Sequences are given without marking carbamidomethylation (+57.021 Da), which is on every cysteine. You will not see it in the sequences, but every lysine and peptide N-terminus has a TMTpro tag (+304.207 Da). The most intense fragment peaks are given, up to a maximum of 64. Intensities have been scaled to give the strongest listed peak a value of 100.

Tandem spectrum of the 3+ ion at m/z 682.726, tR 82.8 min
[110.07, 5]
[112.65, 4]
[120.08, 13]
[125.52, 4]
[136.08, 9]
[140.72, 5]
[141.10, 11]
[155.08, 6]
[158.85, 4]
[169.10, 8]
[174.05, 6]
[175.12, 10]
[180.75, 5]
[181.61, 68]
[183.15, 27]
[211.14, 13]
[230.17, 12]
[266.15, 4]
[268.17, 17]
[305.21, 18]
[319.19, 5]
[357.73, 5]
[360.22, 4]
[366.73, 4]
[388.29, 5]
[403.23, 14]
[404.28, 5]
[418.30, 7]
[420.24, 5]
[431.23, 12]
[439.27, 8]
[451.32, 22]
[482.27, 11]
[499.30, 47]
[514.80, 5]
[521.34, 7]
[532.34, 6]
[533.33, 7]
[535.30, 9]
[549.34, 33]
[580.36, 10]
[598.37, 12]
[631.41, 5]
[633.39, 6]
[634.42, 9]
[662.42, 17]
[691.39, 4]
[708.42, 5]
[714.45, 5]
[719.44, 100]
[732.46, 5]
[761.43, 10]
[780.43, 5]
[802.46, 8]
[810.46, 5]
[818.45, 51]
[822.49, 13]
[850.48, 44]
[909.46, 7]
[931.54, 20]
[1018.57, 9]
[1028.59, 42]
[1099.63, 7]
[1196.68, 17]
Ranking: {"PFLGMPAPLGYVPGLGR": 0.99}
Mods: only the fixed ones | Chemical formula: C91[13C]7H153N21[15N]2O22S | Share of listed intensity explained: 68% | Protein's organism: Homo sapiens | Neutral mass: 2045.156 Da | Residues whose order the peaks leave open: P1-F2, P13-G16
Labelled peaks:
* 120.08 = immonium F
* 136.08 = immonium Y
* 141.10 = internal PA-CO
* 155.08 = internal PG
* 169.10 = internal PA
* 175.12 = y1
* 183.15 = internal PL-CO
* 211.14 = internal PL
* 266.15 = internal PAP
* 268.17 = internal PLG
* 305.21 = cleaved tag
* 431.23 = internal PLGY
* 482.27 = y5-NH3
* 499.30 = y5
* 514.80 = y10++
* 521.34 = a2
* 549.34 = b2
* 598.37 = y6
* 634.42 = a3
* 662.42 = b3
* 719.44 = b4
* 761.43 = y7
* 818.45 = y8
* 822.49 = a5
* 850.48 = b5
* 931.54 = y9
* 1018.57 = b7
* 1028.59 = y10
* 1099.63 = y11
* 1196.68 = y12

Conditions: Biological source: Homo sapiens. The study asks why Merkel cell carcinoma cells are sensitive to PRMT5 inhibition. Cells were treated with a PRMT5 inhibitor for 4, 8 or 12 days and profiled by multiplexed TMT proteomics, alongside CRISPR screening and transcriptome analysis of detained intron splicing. The sample: material: Merkel cell carcinoma cells. The protease used was trypsin. Run on Orbitrap Eclipse, fragmented with HCD.